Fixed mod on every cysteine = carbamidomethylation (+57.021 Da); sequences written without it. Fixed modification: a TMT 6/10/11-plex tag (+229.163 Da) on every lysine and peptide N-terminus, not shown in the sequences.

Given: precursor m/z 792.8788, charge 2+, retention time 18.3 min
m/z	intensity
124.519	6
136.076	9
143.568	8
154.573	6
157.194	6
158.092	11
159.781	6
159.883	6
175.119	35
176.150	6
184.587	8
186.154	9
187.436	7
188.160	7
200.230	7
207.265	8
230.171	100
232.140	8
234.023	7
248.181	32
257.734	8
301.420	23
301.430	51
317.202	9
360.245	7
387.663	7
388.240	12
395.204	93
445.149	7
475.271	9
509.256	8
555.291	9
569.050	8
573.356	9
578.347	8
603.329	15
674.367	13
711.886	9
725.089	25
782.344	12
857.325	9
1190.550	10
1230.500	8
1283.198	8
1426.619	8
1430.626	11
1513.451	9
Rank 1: SASQAEGSQDYGR
Est. probability: 0.99
Other possibilities: n/a
Chemical formula: C61[13C]4H102N19[15N]O26
Precursor error: +3.3 ppm
Share of listed intensity explained: 49%
Bonds covered: 9 of 12
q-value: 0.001
Protein: Katanin-interacting protein (Katnip, Q8C753)
Position in protein: 95-107
Organism: Mus musculus
Observed mass: 1583.743 Da
Residues the ladder does not order: G7-D10
Ions assigned: 136.076 is Imm-Y, 158.092 is y_1-NH3, 175.119 is y_1, 230.171 is tag ion, 232.140 is y_2, 317.202 is b_1, 360.245 is a_2, 388.240 is b_2, 395.204 is y_3, 475.271 is b_3, 603.329 is b_4, 674.367 is b_5, 782.344 is y_7, 1190.550 is b_10

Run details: The material is from Mus musculus. The sample: run type: fraction series; material: hippocampus; time: 12 months of age; extract: RIPA-insoluble fraction (8 M urea, 2% SDS); tmt mix: wild type and N40K transgenic; fraction: 15. Enzyme: trypsin. The fragmentation method was HCD, and the measurements were made on Q Exactive HF.